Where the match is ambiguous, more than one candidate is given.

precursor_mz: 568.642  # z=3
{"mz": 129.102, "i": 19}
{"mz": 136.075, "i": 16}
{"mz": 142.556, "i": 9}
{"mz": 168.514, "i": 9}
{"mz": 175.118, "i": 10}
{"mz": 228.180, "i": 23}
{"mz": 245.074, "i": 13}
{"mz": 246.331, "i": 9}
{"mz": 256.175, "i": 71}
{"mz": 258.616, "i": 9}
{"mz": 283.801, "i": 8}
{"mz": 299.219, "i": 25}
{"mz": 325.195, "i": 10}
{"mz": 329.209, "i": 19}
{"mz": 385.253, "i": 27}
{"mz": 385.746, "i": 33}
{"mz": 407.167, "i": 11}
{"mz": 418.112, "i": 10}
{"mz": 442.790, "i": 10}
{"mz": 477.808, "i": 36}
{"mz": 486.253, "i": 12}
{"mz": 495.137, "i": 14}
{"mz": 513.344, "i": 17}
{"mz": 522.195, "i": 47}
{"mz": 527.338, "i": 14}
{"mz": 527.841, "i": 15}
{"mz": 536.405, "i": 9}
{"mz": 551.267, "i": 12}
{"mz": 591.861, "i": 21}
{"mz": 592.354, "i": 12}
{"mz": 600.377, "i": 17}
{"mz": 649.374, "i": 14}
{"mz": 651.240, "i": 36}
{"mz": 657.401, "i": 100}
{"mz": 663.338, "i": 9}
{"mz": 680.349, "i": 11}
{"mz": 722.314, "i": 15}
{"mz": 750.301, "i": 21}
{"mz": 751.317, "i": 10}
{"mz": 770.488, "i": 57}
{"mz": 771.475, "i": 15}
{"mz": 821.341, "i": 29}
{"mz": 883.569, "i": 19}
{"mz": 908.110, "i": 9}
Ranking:
* RVC(+47.98)DEVAIIGSKPLR [90%]
Mods: trioxidation on C3
Calculated monoisotopic mass: 1702.9036 Da
Bond coverage: 12 of 14
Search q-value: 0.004
Protein: Small ribosomal subunit protein eS17 (rps-17, O01692)
Assignments: 175.118 y(1), 228.180 a(2), 245.074 internal DE, 256.175 b(2), 385.253 y(3), 385.746 y(7)++, 407.167 b(3), 477.808 y(9)++, 495.137 internal VC(+47.98)DE, 513.344 y(4), 522.195 b(4), 527.338 y(10)++, 527.841 y(10)++ M+1, 591.861 y(11)++, 600.377 y(5), 649.374 y(12)++, 651.240 b(5), 657.401 y(6), 722.314 a(6), 750.301 b(6), 770.488 y(7), 821.341 b(7), 883.569 y(8)

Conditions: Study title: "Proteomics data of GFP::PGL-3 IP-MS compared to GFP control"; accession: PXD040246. The analysed material came from Caenorhabditis elegans. Cleavage enzyme: trypsin. Run on Orbitrap Exploris 480, fragmented with HCD.